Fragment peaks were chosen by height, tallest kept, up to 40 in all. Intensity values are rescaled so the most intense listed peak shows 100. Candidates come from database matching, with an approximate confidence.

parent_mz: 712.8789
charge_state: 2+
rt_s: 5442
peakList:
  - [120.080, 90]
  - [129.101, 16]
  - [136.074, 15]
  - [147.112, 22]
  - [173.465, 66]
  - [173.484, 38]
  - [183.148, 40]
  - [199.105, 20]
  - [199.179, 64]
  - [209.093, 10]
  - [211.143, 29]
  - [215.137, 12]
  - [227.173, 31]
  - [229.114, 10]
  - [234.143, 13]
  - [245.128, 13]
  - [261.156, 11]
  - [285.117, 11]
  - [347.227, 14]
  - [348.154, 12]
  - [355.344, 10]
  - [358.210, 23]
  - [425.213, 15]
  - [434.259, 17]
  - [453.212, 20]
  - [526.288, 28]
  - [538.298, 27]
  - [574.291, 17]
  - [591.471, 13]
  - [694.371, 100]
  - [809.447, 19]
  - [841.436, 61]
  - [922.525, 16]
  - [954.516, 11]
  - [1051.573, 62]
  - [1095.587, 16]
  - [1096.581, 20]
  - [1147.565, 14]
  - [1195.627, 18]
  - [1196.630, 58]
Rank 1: EPFPLFPYSISK [99%]
Modifications: none
Monoisotopic mass: 1423.7388 Da
Precursor mass error: +3.2 ppm
Share of listed intensity explained: 57%
Bonds covered: 8 of 11
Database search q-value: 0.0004
Order taken from the database: E1-F3, P7-Y8
Assignments: 147.112: y1, 234.143: y2, 347.227: y3, 434.259: y4, 694.371: y6, 841.436: y7, 954.516: y8, 1051.573: y9, 526.288: y9²⁺, 129.101: y1-H2O, 209.093: b2-H2O, 453.212: b4-H2O, 199.105: a2, 183.148: int(PL-CO), 211.143: int(PL), 245.128: int(PF), 261.156: int(LF), 348.154: int(PYS), 358.210: int(FPL), 120.080: immonium F, 136.074: immonium Y

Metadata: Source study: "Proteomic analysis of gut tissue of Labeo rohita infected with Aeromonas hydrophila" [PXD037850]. Biological source: Labeo rohita. The sample: material: intestine tissue; treatment: vehicle (PBS injection); time: 48 hours post infection. enzyme=trypsin. The peptide ions were fragmented by HCD; the mass spectrometer was Orbitrap Fusion.